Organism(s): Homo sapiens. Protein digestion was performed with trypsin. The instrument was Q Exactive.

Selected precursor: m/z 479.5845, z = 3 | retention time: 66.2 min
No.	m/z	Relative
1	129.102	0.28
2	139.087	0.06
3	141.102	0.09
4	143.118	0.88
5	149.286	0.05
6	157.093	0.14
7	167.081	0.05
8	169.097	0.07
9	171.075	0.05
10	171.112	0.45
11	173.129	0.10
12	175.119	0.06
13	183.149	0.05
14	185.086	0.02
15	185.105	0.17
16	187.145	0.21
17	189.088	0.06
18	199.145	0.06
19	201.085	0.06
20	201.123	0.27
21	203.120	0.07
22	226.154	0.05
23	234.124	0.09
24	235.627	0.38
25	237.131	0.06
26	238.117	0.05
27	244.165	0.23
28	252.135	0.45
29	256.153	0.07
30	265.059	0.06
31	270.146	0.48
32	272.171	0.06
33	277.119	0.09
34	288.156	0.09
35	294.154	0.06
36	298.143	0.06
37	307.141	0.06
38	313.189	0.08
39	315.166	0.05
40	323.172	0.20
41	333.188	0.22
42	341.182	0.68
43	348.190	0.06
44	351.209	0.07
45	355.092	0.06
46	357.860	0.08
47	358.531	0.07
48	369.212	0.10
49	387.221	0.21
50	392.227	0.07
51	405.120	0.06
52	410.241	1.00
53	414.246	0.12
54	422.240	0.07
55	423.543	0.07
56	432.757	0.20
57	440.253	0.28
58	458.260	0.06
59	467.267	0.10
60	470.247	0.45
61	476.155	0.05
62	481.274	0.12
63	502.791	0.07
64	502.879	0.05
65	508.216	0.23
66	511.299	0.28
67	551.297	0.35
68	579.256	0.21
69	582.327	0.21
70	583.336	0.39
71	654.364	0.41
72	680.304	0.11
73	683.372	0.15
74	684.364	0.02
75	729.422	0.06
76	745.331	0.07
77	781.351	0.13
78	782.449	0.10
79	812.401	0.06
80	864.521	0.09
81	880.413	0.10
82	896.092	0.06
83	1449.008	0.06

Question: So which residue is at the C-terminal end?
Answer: K (lysine).

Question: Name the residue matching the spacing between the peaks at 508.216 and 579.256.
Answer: The gap equals 71.040 and corresponds to alanine (A), which has a residue mass of 71.037.

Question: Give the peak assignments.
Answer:
244.165  y2+
508.216  y4+
579.256  y5+
680.304  y6+
781.351  y7+
880.413  y8+
171.112  b2+
458.260  b5+
129.102  y1-H2O+
226.154  y2-H2O+
313.189  y3-H3PO4+
410.241  y4-H3PO4+
481.274  y5-H3PO4+
582.327  y6-H3PO4+
683.372  y7-H3PO4+
782.449  y8-H3PO4+
341.182  b4-H2O+
440.253  b5-H2O+
143.118  a2+
252.135  TAP-H2O internal
270.146  TAP internal
288.156  VST internal
387.221  VSTV internal

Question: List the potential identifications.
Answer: AVSTVVVTTAPS(ph)PK - high

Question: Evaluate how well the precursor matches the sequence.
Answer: Using the theoretical m/z of 479.5847, one obtains an error of -0.5 ppm.

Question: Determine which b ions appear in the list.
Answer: b2 and b5.

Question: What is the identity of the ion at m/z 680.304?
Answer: That's y6+ at m/z 680.304, in other words the last 6 residues (TAPSPK), charge 1+.